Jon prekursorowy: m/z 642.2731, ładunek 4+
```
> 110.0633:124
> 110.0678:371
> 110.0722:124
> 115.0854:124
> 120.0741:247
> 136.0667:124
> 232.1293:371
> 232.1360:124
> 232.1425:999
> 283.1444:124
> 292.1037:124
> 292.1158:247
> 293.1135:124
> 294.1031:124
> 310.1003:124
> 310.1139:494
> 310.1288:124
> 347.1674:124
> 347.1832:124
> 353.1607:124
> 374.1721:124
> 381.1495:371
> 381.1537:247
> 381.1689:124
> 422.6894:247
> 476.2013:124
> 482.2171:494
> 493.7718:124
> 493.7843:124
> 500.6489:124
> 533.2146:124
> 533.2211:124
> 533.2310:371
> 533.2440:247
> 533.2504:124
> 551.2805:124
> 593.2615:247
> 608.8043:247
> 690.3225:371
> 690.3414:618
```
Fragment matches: 232.1425 y2 +GR, 347.1674 y3 +D, 476.2013 y4 +E, 533.2310 y5 +G, 493.7718 y9^2, 551.2805 y10^2 +D, 608.8043 y11^2 +D, 690.3225 y12^2 +Y, 310.1139 b3 +DGH, 381.1537 b4 +A, 292.1037 b3-H2O, 110.0722 H immonium
Match: DGHAPDS[+79.9663]LS[+79.9663]FYDDRLAIGEDGR
Estimated probability: 85%
Competing matches: none found
Modifications: phosphorylation on S7 and phosphorylation on S9
Molecular formula: C102H154N30O44P2
Theoretical neutral mass: 2565.0210 Da
Precursor error: +16.4 ppm
Intensity explained: 38%
Backbone bonds with an ion: 10 of 21
From protein: Uncharacterized protein (CHLRE_08g382800v5, A0A2K3DI58)
Protein positions: 639-660

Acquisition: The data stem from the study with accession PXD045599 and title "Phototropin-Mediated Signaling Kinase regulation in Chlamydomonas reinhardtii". The sample originates from Chlamydomonas reinhardtii. Protease for the digest: trypsin. Measured on TripleTOF 5600.